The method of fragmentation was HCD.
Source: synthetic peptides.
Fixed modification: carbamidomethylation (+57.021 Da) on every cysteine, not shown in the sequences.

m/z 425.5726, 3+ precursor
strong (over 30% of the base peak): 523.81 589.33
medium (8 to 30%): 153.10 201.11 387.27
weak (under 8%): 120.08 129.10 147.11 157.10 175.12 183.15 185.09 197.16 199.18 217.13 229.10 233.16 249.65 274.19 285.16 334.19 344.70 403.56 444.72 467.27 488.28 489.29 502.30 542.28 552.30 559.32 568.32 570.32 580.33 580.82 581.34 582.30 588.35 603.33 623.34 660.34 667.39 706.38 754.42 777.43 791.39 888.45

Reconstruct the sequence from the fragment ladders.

Precursor m/z = 425.5726, charge = 3+, neutral mass = 1273.696 Da.

Starting from water plus a proton (19.018), the y series reads from the C-terminus:
y1 175.12: +156.10 = R
y2 274.19: +99.07 = V
y3 387.27: +113.08 = L/I
y4 502.30: +115.03 = D
y5 559.32: +57.02 = G
y6 706.38: +147.06 = F
y7 777.43: +71.05 = A
The last y ion falls 497.27 short of MH+, which corresponds to residues not identified by this step

Take a proton (1.007) as the start and read the b series from the N-terminus:
b2 229.10: +228.09 = a gap that could be D + L/I, or E + V, or M + P, or N + N
b? 888.45: +659.35 = residues not identified by this step
Final b -> MH+ less water: 368.24 = residues not identified by this step

From b 229.10, y 777.43 and the neutral mass: 269.18 = a gap that could be L/I + R

The steps fix [228.09 Da][269.18 Da]AFGDLVR, where a mass stands for residues that they leave open. L = Leu or Ile.

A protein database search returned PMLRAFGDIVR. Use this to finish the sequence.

Gap 228.09 -> PM (228.093)
Gap 269.18 -> LR (269.185)
Peptide mass: 1273.697 Da (calculated).

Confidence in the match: firm
Labelled peaks: 175.12 (y1+); 274.19 (y2+); 387.27 (y3+); 502.30 (y4+); 559.32 (y5+); 706.38 (y6+); 777.43 (y7+); 467.27 (y8++); 523.81 (y9++); 589.33 (y10++); 229.10 (b2+); 249.65 (b4++); 285.16 (b5++); 888.45 (b8+); 444.72 (b8++); 580.33 (y10-H2O++); 580.82 (y10-NH3++); 552.30 (b5-NH3+); 542.28 (b10-NH3++); 201.11 (a2+); 120.08 (imm. F)